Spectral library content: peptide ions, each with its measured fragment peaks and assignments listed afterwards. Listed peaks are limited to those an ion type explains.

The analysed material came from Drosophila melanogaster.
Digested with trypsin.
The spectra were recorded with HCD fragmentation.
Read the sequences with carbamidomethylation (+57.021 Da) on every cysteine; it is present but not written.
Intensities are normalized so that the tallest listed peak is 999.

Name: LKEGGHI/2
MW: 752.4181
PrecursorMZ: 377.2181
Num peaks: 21
110.072 281 imm. H
132.102 149 y1
167.093 40 internal GH-CO
195.088 62 internal GH
225.160 77 b2-NH3
242.187 165 b2
252.110 153 internal GGH
269.162 391 y2
311.669 51 b6²⁺
312.161 123 y6-NH3²⁺
320.675 290 y6²⁺
326.184 98 y3
365.194 38 y4-H2O
371.229 82 b3
381.153 504 internal EGGH
383.205 387 y4
494.238 858 y5-H2O
512.248 999 y5
594.336 47 a6
622.333 176 b6
640.344 518 y6
Estimated confidence: secure

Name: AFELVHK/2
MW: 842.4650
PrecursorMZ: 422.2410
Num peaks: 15
110.072 439 imm. H
120.081 999 imm. F
129.103 615 y1-H2O
130.087 217 y1-NH3
147.113 333 y1
191.119 501 a2
219.114 144 b2
266.162 112 y2-H2O
284.173 234 y2
383.241 81 y3
479.263 71 internal ELVH
496.325 74 y4
607.359 178 y5-H2O
625.370 315 y5
772.441 56 y6
Estimated confidence: secure

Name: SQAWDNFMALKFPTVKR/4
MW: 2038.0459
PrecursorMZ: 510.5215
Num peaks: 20
104.054 117 imm. M
120.082 999 imm. F
159.093 298 imm. W
175.120 189 y1
199.073 102 b2-NH3
216.099 431 b2
287.136 154 b3
300.696 86 y5²⁺
377.147 94 internal DNF
460.293 66 internal ALKF
494.820 53 y8²⁺
503.331 75 y4
530.339 96 y9²⁺
595.858 110 y10²⁺
600.386 702 y5
747.456 651 y6
783.930 236 y13²⁺
875.550 275 y7
988.633 114 y8
1059.678 131 y9
Estimated confidence: secure

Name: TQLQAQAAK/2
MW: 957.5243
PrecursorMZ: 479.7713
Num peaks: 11
101.072 105 imm. Q
129.103 498 y1-H2O
130.087 174 y1-NH3
147.113 409 y1
212.104 118 b2-H2O
230.115 655 b2
289.188 111 y3
417.248 123 y4
488.283 193 y5
616.344 293 y6
729.429 999 y7
Estimated confidence: secure